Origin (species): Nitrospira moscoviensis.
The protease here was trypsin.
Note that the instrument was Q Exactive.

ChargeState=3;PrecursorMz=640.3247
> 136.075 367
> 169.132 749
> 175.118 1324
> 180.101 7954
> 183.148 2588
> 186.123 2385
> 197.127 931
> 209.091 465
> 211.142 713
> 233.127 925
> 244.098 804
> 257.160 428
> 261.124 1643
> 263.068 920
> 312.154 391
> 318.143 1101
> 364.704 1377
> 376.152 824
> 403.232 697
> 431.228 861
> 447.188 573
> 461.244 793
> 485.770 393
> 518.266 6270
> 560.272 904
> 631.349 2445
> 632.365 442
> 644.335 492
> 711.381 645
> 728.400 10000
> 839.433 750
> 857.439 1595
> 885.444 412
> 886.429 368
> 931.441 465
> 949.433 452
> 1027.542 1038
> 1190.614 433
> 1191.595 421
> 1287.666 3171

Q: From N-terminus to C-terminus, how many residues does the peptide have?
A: It has 18 residues.

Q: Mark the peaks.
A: y1 175.118, y4 461.244, y5 518.266, y6 631.349, y7 728.400, y7++ 364.704, y8 857.439, y9++ 485.770, y10 1027.542, y11 1190.614, y12 1287.666, y12++ 644.335, b2 261.124, b3 376.152, b4 447.188, b9 949.433, y7-NH3 711.381, y8-H2O 839.433, b2-CH4SO 197.127, b3-CH4SO 312.154, b9-CH4SO 885.444, b9-H2O 931.441, a2 233.127, int(PI-CO) 183.148, int(GK) 186.123, int(PI) 211.142, int(AGK) 257.160, int(M(ox)D) 263.068, int(PYG) 318.143, int(PYGI) 431.228, int(PYGIE) 560.272, imm(Y) 136.075

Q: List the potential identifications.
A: LM(ox)DAGKPYGIEPIGSQAR
Estimated confidence: 99%

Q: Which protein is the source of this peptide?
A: Putative Aminomethyltransferase, glycine cleavage system T protein (NITMOv2_0944, A0A0K2G8U3), residues 224 to 241.

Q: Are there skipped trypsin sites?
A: The peptide contains none.

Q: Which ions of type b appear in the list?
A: b2, b3, b4 and b9.

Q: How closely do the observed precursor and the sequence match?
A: Calc. m/z 640.3279, error -5.0 ppm.